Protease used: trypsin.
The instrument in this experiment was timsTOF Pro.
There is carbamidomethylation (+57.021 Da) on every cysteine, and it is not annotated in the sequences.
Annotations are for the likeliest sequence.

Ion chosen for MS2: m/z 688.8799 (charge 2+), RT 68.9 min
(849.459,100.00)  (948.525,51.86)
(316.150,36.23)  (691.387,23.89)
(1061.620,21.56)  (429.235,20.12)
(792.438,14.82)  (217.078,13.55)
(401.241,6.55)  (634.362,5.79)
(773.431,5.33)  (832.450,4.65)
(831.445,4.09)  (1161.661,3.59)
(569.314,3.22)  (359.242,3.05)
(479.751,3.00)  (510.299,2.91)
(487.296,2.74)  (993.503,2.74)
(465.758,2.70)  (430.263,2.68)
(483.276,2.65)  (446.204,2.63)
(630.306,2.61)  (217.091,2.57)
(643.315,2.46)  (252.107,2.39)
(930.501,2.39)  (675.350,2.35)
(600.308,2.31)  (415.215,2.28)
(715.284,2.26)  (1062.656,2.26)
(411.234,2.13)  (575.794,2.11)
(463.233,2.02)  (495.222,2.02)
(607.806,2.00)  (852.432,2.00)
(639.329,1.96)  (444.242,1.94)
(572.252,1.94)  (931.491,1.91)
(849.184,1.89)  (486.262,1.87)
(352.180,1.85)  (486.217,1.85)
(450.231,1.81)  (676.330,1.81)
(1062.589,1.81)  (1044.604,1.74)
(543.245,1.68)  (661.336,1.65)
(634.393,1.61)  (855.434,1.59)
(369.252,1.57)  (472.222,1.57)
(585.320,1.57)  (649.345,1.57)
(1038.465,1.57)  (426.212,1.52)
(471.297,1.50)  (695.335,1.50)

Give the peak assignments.
849.46 y8, 948.53 y9, 316.15 b3, 691.39 y6, 1061.62 y10, 429.24 b4, 792.44 y7, 217.08 b2, 401.24 a4, 634.36 y5, 831.45 y8-H2O, 359.24 y3, 510.30 b5-H2O, 487.30 y4, 465.76 y9-H2O++, 930.50 y9-H2O, 931.49 y9-NH3, 1044.60 y10-NH3, 369.25 VIVG internal, 585.32 b6

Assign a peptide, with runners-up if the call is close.
1) SEVIVGTGFQAIR | near certain, 99%

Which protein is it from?
C-4 methylsterol oxidase erg25 (erg25, Q9UUH4), residues 5 to 17.

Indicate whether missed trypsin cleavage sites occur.
Zero missed sites.

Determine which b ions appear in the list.
b2, b3, b4 and b6.